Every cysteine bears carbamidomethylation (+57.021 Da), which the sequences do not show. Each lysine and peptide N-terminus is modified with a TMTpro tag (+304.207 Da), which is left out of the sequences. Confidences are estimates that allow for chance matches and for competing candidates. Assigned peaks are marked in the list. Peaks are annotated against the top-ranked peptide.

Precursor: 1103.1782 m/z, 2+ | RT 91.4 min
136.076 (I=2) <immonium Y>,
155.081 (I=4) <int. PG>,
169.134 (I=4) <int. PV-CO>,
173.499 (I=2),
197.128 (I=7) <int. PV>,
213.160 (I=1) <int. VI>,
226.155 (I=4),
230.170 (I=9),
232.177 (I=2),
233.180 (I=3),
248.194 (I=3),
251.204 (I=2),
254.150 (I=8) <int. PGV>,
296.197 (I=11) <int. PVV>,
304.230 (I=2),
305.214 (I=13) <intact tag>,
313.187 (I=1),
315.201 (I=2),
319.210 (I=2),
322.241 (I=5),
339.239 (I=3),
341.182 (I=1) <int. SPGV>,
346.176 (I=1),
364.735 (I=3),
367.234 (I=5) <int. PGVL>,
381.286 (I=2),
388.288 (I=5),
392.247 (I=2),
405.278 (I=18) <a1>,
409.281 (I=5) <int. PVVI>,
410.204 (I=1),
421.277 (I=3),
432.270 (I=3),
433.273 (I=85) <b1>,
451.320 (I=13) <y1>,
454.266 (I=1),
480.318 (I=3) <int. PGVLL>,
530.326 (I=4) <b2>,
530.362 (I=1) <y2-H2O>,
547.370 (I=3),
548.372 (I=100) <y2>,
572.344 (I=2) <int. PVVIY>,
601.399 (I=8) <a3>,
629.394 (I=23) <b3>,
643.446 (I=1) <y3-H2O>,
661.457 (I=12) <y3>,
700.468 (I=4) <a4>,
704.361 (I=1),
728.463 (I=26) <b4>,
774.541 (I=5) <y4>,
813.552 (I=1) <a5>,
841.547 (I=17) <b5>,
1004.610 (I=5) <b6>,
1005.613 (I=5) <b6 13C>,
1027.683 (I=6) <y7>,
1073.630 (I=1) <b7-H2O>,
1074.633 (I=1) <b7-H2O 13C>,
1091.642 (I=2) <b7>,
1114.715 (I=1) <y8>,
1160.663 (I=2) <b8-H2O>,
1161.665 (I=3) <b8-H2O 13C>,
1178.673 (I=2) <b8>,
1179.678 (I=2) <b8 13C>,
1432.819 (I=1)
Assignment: QPVVIYSSPGVLLPK
Estimated confidence: confident
Molecular formula: C92[13C]14H175N19[15N]4O26 | Calculated monoisotopic mass: 2204.3430 Da | Precursor error: -0.5 ppm | Bonds covered: 12 of 14 | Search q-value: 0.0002 | Species: Rattus norvegicus | Order not shown by the fragments: P9-V11

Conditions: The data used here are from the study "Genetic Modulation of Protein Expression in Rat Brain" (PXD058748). The sample comes from Rattus norvegicus. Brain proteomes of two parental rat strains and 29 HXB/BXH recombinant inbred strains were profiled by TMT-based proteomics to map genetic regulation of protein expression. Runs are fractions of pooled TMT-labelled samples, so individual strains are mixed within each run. Experimental condition: material: whole brain. Peptides were produced with trypsin as the protease. Which instrument and fragmentation? Orbitrap Fusion and HCD.